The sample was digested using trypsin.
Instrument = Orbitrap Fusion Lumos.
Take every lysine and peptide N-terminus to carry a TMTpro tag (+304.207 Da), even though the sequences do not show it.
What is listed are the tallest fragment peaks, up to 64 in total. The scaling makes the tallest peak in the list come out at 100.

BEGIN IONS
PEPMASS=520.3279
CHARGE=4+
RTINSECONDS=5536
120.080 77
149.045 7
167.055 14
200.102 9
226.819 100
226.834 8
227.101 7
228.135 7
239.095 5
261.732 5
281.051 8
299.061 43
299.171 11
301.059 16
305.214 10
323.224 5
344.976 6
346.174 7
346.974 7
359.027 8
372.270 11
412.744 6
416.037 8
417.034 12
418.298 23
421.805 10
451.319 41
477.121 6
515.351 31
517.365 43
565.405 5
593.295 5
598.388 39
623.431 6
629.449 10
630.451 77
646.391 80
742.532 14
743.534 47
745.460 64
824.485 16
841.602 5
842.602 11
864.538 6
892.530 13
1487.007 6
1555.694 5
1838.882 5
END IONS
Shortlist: {"LVLLVQAVNPEFK": "confident"}
Mods: only the fixed ones
Chemical formula: C86[13C]14H166N18[15N]4O24
Calculated mass: 2077.2796 Da
Cleavages seen: 8 of 12
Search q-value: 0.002
Measured neutral mass: 2077.282 Da
Annotation: 120.080 is immonium F | 630.451 is b3+ | 743.534 is b4+ | 517.365 is b2+ | 451.319 is y1+ | 598.388 is y2+ | 418.298 is b1+ | 824.485 is y4+ | 299.171 is int. VQA | 842.602 is b5+ | 305.214 is whole tag | 412.744 is y4++